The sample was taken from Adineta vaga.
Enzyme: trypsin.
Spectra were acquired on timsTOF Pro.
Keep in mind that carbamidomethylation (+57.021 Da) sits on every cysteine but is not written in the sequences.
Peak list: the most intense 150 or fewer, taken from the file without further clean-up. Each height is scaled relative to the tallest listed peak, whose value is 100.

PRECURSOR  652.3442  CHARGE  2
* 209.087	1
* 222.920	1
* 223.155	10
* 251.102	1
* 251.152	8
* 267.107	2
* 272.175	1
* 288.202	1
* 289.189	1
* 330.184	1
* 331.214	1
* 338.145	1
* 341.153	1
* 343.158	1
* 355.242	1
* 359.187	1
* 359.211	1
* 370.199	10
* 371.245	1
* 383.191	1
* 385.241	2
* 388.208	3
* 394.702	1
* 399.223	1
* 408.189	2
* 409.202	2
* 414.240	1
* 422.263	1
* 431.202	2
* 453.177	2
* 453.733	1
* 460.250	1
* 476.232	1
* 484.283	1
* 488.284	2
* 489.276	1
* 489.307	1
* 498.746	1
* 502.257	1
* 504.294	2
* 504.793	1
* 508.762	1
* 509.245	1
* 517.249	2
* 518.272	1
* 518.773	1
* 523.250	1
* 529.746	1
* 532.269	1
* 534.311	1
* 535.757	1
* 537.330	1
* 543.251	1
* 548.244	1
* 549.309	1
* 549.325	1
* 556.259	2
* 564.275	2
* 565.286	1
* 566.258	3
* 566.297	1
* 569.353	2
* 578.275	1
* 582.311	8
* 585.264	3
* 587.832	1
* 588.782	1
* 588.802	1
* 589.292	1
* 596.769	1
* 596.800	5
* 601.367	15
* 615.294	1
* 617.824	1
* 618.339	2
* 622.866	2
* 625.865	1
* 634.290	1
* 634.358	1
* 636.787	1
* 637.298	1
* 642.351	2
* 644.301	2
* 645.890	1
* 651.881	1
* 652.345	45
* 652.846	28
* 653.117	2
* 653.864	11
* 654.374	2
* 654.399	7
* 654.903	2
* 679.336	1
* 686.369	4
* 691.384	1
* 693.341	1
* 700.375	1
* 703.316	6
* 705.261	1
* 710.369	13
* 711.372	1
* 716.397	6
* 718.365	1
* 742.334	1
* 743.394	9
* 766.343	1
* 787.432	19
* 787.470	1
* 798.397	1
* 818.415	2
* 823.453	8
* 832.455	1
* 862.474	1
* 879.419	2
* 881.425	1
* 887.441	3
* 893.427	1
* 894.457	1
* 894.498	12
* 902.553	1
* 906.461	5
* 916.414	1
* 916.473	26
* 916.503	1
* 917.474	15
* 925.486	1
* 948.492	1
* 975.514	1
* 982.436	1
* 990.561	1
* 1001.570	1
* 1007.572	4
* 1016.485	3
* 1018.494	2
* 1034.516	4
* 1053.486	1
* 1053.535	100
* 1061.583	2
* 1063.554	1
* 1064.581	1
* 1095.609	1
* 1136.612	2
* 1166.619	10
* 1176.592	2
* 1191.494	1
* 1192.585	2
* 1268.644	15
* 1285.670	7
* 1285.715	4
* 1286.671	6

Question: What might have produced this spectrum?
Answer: HLHEADLAELR - 99%

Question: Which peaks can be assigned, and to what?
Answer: y9 (1053.535), precursor++ (652.345), precursor++ isotope (652.846), y8 (916.473), y7 (787.432), y8 isotope (917.474), y5 (601.367), b3-H2O (370.199), y10 (1166.619), a2 (223.155), b2 (251.152), b6 (703.316), y6 (716.397), b3 (388.208), b8 (887.441), b9 (1016.485), internal-HE (267.107), y4 (488.284), b4 (517.249), internal-HEA (338.145), b7-H2O (798.397), b10++ (565.286), b6-H2O++ (343.158), y9-H2O++ isotope (518.773), y2 (288.202), y9-H2O++ (518.272)

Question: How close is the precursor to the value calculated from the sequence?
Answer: We calculate m/z 652.3413, so the error is +4.4 ppm.

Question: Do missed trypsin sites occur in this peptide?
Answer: None.

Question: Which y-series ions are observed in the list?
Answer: y2, y4, y5, y6, y7, y8, y9 and y10.

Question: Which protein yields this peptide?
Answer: IF rod domain-containing protein (QVE165_LOCUS16045, A0A814IBT7, Adineta steineri), residues 292 to 302; number of other genes with the same peptide: 4.